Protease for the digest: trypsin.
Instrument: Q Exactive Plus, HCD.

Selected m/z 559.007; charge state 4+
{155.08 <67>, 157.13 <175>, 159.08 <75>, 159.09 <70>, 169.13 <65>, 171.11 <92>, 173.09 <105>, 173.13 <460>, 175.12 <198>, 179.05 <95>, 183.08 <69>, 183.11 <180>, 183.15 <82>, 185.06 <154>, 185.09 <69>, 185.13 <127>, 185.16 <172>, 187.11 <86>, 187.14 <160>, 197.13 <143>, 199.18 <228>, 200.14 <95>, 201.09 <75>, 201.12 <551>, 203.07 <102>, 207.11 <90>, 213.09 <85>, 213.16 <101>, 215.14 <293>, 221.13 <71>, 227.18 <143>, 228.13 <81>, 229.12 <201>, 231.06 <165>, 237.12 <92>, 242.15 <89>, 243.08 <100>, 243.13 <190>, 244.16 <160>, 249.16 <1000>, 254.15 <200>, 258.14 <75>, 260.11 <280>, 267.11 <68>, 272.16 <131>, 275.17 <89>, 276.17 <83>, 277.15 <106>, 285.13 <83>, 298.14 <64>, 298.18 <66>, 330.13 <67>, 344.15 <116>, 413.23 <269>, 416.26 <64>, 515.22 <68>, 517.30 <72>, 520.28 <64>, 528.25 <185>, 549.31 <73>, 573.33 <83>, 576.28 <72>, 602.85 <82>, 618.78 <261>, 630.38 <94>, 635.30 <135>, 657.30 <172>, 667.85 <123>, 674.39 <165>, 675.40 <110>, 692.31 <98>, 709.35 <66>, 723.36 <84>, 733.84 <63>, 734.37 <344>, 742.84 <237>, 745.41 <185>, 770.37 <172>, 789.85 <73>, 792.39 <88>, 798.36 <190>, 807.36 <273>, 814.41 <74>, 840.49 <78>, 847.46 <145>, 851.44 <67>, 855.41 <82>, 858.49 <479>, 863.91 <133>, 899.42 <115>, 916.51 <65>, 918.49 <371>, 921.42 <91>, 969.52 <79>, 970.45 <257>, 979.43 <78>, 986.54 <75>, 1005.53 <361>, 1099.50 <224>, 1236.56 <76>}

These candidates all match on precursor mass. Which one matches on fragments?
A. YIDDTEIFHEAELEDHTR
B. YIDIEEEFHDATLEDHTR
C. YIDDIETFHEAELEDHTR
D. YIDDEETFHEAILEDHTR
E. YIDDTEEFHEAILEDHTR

Final answer: C, YIDDIETFHEAELEDHTR. b and y ions that find a matching peak: 18 for A, 10 for B, 20 for C, 12 for D and 12 for E.

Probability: 99%
Peak identities: 175.12 [y1], 276.17 [y2], 413.23 [y3], 207.11 [y3^2], 528.25 [y4], 657.30 [y5], 770.37 [y6], 899.42 [y7], 970.45 [y8], 1099.50 [y9], 1236.56 [y10], 618.78 [y10^2], 692.31 [y11^2], 742.84 [y12^2], 807.36 [y13^2], 863.91 [y14^2], 576.28 [y14^3], 921.42 [y15^2], 277.15 [b2], 979.43 [b16^2], 733.84 [y12-H2O^2], 798.36 [y13-H2O^2], 249.16 [a2], 330.13 [int EAE], 344.15 [int IDD], 515.22 [int ETFH]
Probable co-eluting peptide: ISAIVDEFPK (2+, m/z 559.81): 201.12 [b2], 244.16 [y2], 272.16 [b3], 520.28 [y4], 635.30 [y5], 734.37 [y6], 847.46 [y7], 918.49 [y8], 1005.53 [y9]